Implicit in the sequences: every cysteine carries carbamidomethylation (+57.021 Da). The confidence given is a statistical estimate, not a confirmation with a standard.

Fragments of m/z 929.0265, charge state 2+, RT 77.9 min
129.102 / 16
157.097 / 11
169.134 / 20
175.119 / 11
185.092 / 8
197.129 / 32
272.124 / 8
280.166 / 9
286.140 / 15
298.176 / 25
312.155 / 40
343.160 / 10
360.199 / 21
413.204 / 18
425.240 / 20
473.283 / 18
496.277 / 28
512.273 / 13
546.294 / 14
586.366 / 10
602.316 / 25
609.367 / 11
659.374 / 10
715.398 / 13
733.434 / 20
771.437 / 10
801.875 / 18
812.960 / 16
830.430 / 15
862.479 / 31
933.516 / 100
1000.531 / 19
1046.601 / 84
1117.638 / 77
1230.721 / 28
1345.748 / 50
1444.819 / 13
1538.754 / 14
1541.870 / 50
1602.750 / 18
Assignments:
ion	m/z
y1 +R	175.119
y3 +GQ	360.199
y4 +L	473.283
y5 +I	586.366
y6 +F	733.434
y7 +E	862.479
y8 +A	933.516
y9 +I	1046.601
y10 +A	1117.638
y11 +L	1230.721
y12 +D	1345.748
y13 +V	1444.819
y14 +P	1541.870
y14²⁺	771.437
y15-H2O²⁺	812.960
b2-H2O	197.129
b3-H2O	298.176
int. PVD	312.155
int. TPVD	413.204
int. PVDL	425.240
int. PVDLA	496.277
Suggested sequence: ITTPVDLAIAEFILGQR 99%
Mods: none; Chemical formula: C85H141N21O25; Monoisotopic mass: 1856.0407 Da; Error: -1.2 ppm; Backbone bonds with an ion: 13 of 16; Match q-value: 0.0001; Organism: Synechocystis sp.; Stretches of unproven order: I1-T3, G15-Q16

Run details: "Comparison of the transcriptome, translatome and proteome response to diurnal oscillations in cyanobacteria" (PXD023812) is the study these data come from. Species of origin: Synechocystis sp. PCC 6803 substr. GT-I. Recorded for this sample: strain: PCC 6803 substrain GT-I; material: cells; medium: BG-11; setting: turbidostat photobioreactor, artificial day-night light regime, 7% CO2. The digestion used trypsin. The mass spectrometer used was Q Exactive HF, with HCD as the fragmentation method.